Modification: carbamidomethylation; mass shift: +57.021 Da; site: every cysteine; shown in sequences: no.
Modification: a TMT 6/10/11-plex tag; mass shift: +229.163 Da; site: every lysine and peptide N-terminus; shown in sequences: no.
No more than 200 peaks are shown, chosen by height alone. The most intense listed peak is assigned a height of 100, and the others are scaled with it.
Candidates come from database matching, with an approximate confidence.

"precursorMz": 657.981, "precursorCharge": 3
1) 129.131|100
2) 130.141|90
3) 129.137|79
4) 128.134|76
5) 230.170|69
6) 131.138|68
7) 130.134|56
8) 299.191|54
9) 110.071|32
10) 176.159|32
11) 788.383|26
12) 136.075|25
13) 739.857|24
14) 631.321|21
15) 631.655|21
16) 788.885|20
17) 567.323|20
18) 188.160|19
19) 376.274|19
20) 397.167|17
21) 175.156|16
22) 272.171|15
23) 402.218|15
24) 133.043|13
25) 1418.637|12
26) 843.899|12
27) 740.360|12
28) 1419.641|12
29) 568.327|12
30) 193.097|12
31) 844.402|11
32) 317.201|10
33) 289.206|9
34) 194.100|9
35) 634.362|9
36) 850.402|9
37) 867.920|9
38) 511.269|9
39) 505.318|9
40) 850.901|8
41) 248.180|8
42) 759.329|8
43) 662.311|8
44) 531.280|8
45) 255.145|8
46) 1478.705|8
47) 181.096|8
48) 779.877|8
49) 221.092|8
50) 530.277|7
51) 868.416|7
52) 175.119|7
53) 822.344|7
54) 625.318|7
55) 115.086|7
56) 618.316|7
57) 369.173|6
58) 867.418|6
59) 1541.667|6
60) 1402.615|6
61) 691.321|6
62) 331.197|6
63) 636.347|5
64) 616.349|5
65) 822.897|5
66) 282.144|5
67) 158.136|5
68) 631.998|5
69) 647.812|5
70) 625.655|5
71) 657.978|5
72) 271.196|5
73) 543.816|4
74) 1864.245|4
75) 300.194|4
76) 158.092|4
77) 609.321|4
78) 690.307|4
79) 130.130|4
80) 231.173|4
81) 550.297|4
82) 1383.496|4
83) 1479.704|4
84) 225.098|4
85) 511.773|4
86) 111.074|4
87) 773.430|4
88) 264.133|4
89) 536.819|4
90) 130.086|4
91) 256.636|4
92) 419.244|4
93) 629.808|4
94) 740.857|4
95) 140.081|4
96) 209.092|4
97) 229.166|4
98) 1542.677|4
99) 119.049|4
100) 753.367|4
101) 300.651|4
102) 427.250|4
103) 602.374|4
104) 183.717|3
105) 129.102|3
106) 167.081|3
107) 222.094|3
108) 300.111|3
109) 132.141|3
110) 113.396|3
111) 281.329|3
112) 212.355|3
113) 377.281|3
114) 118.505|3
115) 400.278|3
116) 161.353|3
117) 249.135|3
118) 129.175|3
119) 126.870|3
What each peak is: 128.134 (tag reporter), 129.131 (tag reporter), 129.137 (tag reporter), 130.130 (tag reporter), 130.134 (tag reporter), 130.141 (tag reporter), 131.138 (tag reporter), 132.141 (tag reporter isotope), 133.043 (imm(C(cam))), 230.170 (whole tag), 231.173 (whole tag isotope), 264.133 (internal PPS-H2O), 282.144 (internal PPS), 369.173 (a1), 376.274 (y1), 377.281 (y1 isotope), 397.167 (b1), 505.318 (y2), 511.269 (y6++), 511.773 (y6++ isotope), 616.349 (y3-H2O), 625.318 (p-H3PO4+++), 625.655 (p-H3PO4+++ isotope), 634.362 (y3), 647.812 (y9++), 657.978 (p+++), 739.857 (y11++), 740.360 (y11++ isotope), 740.857 (y11++ 2nd isotope), 773.430 (y4-NH3), 779.877 (y12-NH3++), 788.383 (y12++), 788.885 (y12++ isotope), 1478.705 (y11), 1479.704 (y11 isotope)
Peptide call: S(ph)PPSSGEACREEK
Conf.: 0.99
Modified residues: phosphorylation on S1
Elemental formula: C72[13C]8H133N20[15N]2O31PS
Monoisotopic mass: 1970.9175 Da
Share of listed intensity explained: 53%
Bond coverage: 7 of 12
Measured neutral mass: 1970.921 Da
Termini: one end was not made by the enzyme
Order taken from the database: P3-S4, S5-E7, A8-R10

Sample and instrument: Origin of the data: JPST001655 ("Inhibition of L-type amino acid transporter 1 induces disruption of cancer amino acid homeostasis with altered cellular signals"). The origin of the sample is Homo sapiens. Sample details: material: biliary tract cancer cells; strain: KKU-100; time: 30 min; extract: Fe(III)-IMAC phosphopeptide enrichment. Proteolysis: trypsin. Which instrument? Q Exactive.